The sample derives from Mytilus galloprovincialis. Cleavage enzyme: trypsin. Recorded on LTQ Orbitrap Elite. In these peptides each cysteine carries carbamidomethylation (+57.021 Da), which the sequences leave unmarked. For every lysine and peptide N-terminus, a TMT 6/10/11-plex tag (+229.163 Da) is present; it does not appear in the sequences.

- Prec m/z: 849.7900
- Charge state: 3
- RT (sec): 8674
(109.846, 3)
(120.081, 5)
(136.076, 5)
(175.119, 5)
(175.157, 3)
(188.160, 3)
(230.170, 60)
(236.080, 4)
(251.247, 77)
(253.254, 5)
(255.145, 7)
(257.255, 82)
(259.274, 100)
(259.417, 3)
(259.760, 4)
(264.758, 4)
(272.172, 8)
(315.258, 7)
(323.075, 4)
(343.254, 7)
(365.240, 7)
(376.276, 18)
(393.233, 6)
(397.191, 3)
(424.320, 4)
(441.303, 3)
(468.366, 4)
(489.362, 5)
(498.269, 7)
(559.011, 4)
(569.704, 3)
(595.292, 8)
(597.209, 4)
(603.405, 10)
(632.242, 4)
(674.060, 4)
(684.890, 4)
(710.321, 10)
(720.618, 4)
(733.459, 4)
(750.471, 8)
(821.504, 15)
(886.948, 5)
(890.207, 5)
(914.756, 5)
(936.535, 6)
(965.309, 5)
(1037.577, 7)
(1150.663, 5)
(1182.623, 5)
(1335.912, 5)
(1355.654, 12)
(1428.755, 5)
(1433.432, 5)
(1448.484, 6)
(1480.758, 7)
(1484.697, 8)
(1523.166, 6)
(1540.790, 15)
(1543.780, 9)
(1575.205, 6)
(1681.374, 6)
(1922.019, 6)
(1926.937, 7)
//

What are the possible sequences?
YSDDKNESITDAFNLK - almost certain, 99%

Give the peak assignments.
120.081 is imm(F), 136.076 is imm(Y), 230.170 is whole tag, 365.240 is a1, 376.276 is y1, 393.233 is b1, 489.362 is y2, 595.292 is b3, 603.405 is y3, 710.321 is b4, 750.471 is y4, 821.504 is y5, 936.535 is y6, 1037.577 is y7, 1150.663 is y8, 1480.758 is y11, 1926.937 is b13-H2O

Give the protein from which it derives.
Poly [ADP-ribose] polymerase (MGAL_10B064142, A0A8B6HEG2), residues 48 to 63.

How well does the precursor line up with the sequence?
Theoretical m/z 849.7897; mass error +0.3 ppm.

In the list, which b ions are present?
b1, b3 and b4.

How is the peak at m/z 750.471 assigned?
The peak at m/z 750.471 is the ion y4, which here means the last 4 residues (FNLK), charge 1+.